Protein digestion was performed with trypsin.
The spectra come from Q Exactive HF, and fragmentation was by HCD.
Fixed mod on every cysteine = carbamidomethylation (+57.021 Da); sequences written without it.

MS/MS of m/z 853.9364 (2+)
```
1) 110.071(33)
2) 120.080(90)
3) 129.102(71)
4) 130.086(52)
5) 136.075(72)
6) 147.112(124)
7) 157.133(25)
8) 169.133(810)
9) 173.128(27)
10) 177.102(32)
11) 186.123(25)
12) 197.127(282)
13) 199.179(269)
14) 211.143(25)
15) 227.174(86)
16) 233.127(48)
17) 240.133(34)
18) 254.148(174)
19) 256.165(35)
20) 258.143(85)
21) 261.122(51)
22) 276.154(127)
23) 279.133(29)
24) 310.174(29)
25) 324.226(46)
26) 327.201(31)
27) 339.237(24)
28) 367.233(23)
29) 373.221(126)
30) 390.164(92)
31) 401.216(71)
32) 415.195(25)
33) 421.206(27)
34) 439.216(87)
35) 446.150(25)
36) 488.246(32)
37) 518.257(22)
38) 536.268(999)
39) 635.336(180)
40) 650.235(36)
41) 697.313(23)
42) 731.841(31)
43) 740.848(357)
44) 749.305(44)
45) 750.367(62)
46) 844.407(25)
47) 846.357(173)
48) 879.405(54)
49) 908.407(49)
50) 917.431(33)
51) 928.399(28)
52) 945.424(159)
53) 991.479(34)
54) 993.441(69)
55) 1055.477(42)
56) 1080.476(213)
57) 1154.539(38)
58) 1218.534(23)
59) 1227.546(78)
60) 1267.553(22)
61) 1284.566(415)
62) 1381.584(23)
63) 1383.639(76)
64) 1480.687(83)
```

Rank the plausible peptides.
LLPVGFSNEDVPYEK - near certain

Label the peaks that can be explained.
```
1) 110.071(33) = n/a
2) 120.080(90) = F immonium
3) 129.102(71) = y1-H2O
4) 130.086(52) = y1-NH3
5) 136.075(72) = Y immonium
6) 147.112(124) = y1
7) 157.133(25) = n/a
8) 169.133(810) = internal PV-CO
9) 173.128(27) = n/a
10) 177.102(32) = n/a
11) 186.123(25) = n/a
12) 197.127(282) = internal PV
13) 199.179(269) = a2
14) 211.143(25) = internal LP
15) 227.174(86) = b2
16) 233.127(48) = internal PY-CO
17) 240.133(34) = n/a
18) 254.148(174) = internal PVG
19) 256.165(35) = n/a
20) 258.143(85) = y2-H2O
21) 261.122(51) = internal PY
22) 276.154(127) = y2
23) 279.133(29) = n/a
24) 310.174(29) = n/a
25) 324.226(46) = b3
26) 327.201(31) = n/a
27) 339.237(24) = n/a
28) 367.233(23) = internal LPVG
29) 373.221(126) = n/a
30) 390.164(92) = internal PYE
31) 401.216(71) = internal PVGF
32) 415.195(25) = n/a
33) 421.206(27) = y3-H2O
34) 439.216(87) = y3
35) 446.150(25) = internal SNED
36) 488.246(32) = internal PVGFS
37) 518.257(22) = y4-H2O
38) 536.268(999) = y4
39) 635.336(180) = y5
40) 650.235(36) = n/a
41) 697.313(23) = n/a
42) 731.841(31) = y13-H2O++
43) 740.848(357) = y13++
44) 749.305(44) = n/a
45) 750.367(62) = y6
46) 844.407(25) = n/a
47) 846.357(173) = n/a
48) 879.405(54) = y7
49) 908.407(49) = n/a
50) 917.431(33) = n/a
51) 928.399(28) = n/a
52) 945.424(159) = n/a
53) 991.479(34) = n/a
54) 993.441(69) = y8
55) 1055.477(42) = n/a
56) 1080.476(213) = y9
57) 1154.539(38) = n/a
58) 1218.534(23) = n/a
59) 1227.546(78) = y10
60) 1267.553(22) = n/a
61) 1284.566(415) = y11
62) 1381.584(23) = n/a
63) 1383.639(76) = y12
64) 1480.687(83) = y13
```
Another precursor seems to contribute: ALAAYYFGSEEAM(ox)IR (2+), giving 256.165 b3, 327.201 b4, 908.407 y8, 1055.477 y9, 1218.534 y10